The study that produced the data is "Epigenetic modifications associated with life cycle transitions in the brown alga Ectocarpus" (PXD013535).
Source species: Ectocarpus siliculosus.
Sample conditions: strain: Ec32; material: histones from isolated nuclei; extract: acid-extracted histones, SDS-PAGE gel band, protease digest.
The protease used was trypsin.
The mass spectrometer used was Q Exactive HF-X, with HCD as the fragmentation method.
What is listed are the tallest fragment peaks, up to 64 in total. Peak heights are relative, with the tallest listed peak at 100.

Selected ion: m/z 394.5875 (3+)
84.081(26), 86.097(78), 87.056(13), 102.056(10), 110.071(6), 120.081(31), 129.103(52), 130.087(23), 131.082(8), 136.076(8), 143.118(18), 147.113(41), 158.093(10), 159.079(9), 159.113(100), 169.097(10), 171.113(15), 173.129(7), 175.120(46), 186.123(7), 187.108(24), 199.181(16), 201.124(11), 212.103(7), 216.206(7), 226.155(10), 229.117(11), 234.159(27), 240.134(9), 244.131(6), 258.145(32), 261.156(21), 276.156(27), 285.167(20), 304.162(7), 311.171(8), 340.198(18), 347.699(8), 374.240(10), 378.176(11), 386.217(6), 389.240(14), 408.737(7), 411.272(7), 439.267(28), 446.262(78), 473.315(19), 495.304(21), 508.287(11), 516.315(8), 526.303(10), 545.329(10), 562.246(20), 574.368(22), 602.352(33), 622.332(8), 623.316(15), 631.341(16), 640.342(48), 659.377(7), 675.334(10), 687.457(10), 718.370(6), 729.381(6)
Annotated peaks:
84.081 Imm-K-NH3
86.097 Imm-L/I
158.093 y1-NH3
175.120 y1
285.167 b2
473.315 y4
495.304 b4
574.368 y5
687.457 y6
Proposed sequence: RQPIITGIKR
Assignment confidence: high, 99%
Molecular formula: C52H96N18O13
Matched intensity: 20%
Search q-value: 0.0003
Protein's organism: Ectocarpus siliculosus
Measured neutral mass: 1180.741 Da
Further peaks fit a co-eluting peptide: KPNVSNVGLEK (3+, m/z 395.56): y1 147.113, b2 226.155, y2 276.156, b3 340.198, y3 389.240, b4 439.267, y4 446.262, b5 526.303, y5 545.329, b6 640.342, y6 659.377